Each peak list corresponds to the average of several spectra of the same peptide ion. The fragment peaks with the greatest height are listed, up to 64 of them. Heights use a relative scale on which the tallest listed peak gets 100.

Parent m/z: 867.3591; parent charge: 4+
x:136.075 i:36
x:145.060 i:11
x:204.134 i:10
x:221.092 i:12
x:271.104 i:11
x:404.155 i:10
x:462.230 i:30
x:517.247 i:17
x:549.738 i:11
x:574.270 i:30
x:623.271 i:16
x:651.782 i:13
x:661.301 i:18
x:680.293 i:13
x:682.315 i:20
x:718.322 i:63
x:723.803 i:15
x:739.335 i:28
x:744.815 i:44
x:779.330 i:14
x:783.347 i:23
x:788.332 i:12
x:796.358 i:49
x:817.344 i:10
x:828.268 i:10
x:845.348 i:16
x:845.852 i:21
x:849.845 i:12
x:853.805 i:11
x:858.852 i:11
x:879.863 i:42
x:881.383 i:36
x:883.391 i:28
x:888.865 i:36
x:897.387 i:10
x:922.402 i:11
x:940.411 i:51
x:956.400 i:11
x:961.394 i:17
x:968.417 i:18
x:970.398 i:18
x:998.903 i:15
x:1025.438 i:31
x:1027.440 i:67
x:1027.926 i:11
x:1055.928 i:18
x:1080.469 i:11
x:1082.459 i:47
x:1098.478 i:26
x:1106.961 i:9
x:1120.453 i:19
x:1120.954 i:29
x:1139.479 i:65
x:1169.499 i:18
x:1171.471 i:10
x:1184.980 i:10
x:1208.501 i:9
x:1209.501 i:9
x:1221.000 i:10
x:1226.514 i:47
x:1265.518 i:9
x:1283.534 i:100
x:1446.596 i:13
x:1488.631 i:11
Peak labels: 204.134 y2 +GK; 462.230 y6; 682.315 y8 +GY; 739.335 y9 +G; 796.358 y10 +G; 883.391 y11 +S; 940.411 y12 +G; 1027.440 y13 +S; 845.852 y20++; 783.347 b9; 897.387 b11 +GG; 1098.478 b14 +GSG; 549.738 b14++; 623.271 b15++ +F; 651.782 b16++ +G; 680.293 b17++ +G; 1488.631 b18 +E; 744.815 b18++; 788.332 b19++ +S; 845.348 b21++ +GG; 888.865 b22++ +S; 970.398 b23++ +Y; 998.903 b24++ +G; 1055.928 b26++ +GG; 1120.453 b27++ +E; 1184.980 b28++ +E; 779.330 y10-NH3; 922.402 y12-H2O; 1209.501 y15-H2O; 1080.469 b14-H2O; 879.863 b22-H2O++; 961.394 b23-H2O++; 145.060 int. GS; 221.092 int. YG; 136.075 imm Y; 1120.954 b27++ isotope
Hits:
* SRGGSGGSHGGGSGFGGESGGSYGGGEEASGSGGGYGGGSGK | 0.99
Elemental formula: C136H200N48O60 | Monoisotopic mass: 3465.4074 Da | Matched intensity: 55% | Protein: Keratin, type I cytoskeletal 9 (KRT9, P35527) | Organism: Homo sapiens | Residues whose order the peaks leave open: S1-H9, G12-G14, G35-Y36, G37-S40, G41-K42

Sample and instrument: Organism(s): Homo sapiens. Precursor fragmentation: HCD.